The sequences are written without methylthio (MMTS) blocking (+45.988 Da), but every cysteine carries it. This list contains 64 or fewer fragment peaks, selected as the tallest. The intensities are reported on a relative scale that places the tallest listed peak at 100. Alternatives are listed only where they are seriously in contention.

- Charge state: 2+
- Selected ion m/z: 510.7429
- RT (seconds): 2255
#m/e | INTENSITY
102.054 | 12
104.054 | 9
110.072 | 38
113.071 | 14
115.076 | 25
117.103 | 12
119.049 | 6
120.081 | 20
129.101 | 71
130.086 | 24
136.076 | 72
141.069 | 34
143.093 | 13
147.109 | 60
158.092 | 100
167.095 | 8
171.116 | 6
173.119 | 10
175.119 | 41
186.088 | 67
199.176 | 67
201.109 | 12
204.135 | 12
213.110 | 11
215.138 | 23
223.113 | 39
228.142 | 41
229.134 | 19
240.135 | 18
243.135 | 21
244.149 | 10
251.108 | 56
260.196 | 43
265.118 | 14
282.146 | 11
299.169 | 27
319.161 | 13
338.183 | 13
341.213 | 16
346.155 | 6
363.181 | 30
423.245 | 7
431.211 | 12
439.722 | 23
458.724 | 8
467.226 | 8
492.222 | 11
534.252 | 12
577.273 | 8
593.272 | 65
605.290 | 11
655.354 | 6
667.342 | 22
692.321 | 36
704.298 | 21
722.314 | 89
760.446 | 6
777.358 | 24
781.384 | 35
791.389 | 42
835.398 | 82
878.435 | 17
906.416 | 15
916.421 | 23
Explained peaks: imm E = 102.054, imm M = 104.054, a2 = 158.092, y1 = 175.119, b2 = 186.088, b3-NH3 = 282.146, b3 = 299.169, y3-NH3 = 346.155, y3 = 363.181, y4 = 492.222, y5 = 593.272, y6-H2O = 704.298, y6 = 722.314, y7 = 835.398
Putative peptide: NALETEGMR
Certainty: high, 99%
Molecular formula: C40H69N13O16S
Intensity explained: 33%
Taxon: Gallus gallus
Measured neutral mass: 1019.471 Da
Order taken from the database: N1-A2, G7-M8

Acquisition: This sample is of Gallus gallus origin. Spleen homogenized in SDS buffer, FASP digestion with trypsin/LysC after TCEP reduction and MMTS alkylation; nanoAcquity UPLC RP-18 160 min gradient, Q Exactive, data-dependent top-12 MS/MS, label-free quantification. Conditions of this sample: strain: specific-pathogen-free White Leghorn; material: spleen; time: 4 days post-infection. Proteolytic enzyme: trypsin. Analysis was carried out on Q Exactive.